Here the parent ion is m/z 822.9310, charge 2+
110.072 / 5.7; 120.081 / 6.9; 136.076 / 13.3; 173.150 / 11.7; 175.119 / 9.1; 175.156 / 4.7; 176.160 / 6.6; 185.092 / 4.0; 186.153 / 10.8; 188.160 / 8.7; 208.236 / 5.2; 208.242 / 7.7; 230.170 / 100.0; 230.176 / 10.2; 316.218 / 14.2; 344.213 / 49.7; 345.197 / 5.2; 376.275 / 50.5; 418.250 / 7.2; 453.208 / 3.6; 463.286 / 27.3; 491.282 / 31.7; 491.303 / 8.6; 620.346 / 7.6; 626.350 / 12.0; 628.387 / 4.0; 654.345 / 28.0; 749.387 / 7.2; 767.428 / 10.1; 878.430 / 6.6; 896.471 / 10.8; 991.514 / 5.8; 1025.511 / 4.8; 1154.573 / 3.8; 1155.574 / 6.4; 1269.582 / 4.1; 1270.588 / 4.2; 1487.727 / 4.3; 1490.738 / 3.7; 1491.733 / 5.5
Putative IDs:
  [TMT6plex]-NFYLEEEDK[TMT6plex] - 0.99
Mods: a TMT 6/10/11-plex tag on the N-terminus and a TMT 6/10/11-plex tag on K9; Formula: C69[13C]8H115N13[15N]2O24; Source protein: Deoxynucleotidyltransferase terminal-interacting protein 2 (DNTTIP2, Q5QJE6); Measured neutral mass: 1643.847 Da; Order not fixed by the main ion series: none
Assignments:
- imm F, 120.081
- imm Y, 136.076
- intact tag, 230.170
- a1+, 316.218
- b1+, 344.213
- y1+, 376.275
- a2+, 463.286
- b2+, 491.282
- y2+, 491.303
- y3+, 620.346
- a3+, 626.350
- b3+, 654.345
- y4+, 749.387
- b4+, 767.428
- y5+, 878.430
- b5+, 896.471
- y6+, 991.514
- b6+, 1025.511
- b8+, 1269.582
- b8+ M+1, 1270.588

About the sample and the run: In terms of species, the sample is from Homo sapiens. Sample conditions: run type: fraction series; material: cells; fraction: 2. Proteins were digested with trypsin. Fragmentation by HCD; spectra measured on Q Exactive HF.